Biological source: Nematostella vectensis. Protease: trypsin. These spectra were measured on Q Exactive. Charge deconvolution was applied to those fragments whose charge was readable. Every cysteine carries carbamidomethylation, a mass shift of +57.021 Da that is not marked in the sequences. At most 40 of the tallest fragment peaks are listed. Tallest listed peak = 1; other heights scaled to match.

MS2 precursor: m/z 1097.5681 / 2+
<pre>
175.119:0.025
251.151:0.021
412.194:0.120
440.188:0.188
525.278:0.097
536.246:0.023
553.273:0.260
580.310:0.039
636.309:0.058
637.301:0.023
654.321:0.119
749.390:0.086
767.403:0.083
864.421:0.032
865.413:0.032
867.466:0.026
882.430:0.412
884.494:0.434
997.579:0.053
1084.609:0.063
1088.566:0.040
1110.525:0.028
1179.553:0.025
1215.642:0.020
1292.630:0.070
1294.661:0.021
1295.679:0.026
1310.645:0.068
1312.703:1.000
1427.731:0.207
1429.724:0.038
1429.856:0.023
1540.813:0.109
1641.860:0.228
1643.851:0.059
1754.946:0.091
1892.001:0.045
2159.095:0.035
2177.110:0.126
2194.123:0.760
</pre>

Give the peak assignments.
175.119 y1, 251.151 int(HL), 412.194 a4, 440.188 b4, 525.278 a5, 536.246 b5-NH3, 553.273 b5, 636.309 b6-H2O, 654.321 b6, 749.390 b7-H2O, 767.403 b7, 864.421 b8-H2O, 867.466 y8-NH3, 882.430 b8, 884.494 y8, 997.579 y9, 1084.609 y10, 1088.566 parent-H2O(2+), 1110.525 b10, 1179.553 b11-H2O, 1215.642 y11, 1292.630 b12-H2O, 1295.679 y12-NH3, 1310.645 b12, 1312.703 y12, 1427.731 y13, 1540.813 y14, 1641.860 y15, 1754.946 y16, 1892.001 y17, 2194.123 parent

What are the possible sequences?
STNHLTLDPMSIPGNSLLQR - confident, 99%

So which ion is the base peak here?
The peak at m/z 1312.703 is assigned to y12, which represents the last 12 residues (PMSIPGNSLLQR), charge 1+.

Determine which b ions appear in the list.
b4, b5, b6, b7, b8, b10 and b12.

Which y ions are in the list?
y1, y8, y9, y10, y11, y12, y13, y14, y15, y16 and y17.

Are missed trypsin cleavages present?
The peptide contains none.